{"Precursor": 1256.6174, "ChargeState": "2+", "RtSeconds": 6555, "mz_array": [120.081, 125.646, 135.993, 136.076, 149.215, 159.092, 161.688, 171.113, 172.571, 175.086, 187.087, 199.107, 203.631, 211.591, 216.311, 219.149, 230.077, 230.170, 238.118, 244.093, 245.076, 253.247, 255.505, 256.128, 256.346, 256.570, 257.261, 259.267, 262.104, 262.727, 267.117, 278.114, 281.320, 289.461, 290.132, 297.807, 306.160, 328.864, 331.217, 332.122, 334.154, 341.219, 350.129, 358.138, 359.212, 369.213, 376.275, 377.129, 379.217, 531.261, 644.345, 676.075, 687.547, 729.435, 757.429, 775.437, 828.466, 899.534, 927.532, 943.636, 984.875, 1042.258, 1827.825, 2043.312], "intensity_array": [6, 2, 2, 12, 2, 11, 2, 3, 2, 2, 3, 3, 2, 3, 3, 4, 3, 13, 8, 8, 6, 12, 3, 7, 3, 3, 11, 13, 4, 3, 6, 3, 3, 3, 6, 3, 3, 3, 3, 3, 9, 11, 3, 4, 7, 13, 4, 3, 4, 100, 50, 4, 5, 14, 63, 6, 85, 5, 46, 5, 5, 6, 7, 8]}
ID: [+229.1629]-EGDIIAVPTGIVFWMYNDQD
Match confidence: very likely
Runners-up: n/a
Modifications: a TMT 6/10/11-plex tag on the N-terminus; Elemental formula: C112[13C]4H171N24[15N]O35S; Theoretical neutral mass: 2511.2195 Da; Error: +0.3 ppm
Annotation: y2 262.104, y3 377.129, b1 359.212, b3 531.261, b4 644.345, b5 757.429, b6 828.466, b7 927.532, y2-H2O 244.093, y2-NH3 245.076, a1 331.217, a5 729.435, a7 899.534, internal AV 171.113, internal PT 199.107, internal ND 230.077, internal PTG-H2O 238.118, internal PTG 256.128, internal YN 278.114, internal FW-CO 306.160, internal FW 334.154, internal NDQ 358.138, internal AVPT 369.213, immonium F 120.081, immonium Y 136.076, immonium W 159.092, cleaved tag 230.170

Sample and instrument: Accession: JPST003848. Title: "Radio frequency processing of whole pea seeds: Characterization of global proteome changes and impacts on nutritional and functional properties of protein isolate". Species of origin: Lathyrus oleraceus subsp. oleraceus. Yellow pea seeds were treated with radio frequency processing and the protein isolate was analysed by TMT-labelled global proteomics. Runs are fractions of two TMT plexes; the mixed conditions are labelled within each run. Sample conditions: material: seed protein isolate. Proteolytic enzyme: trypsin. The measurements were made on Q Exactive.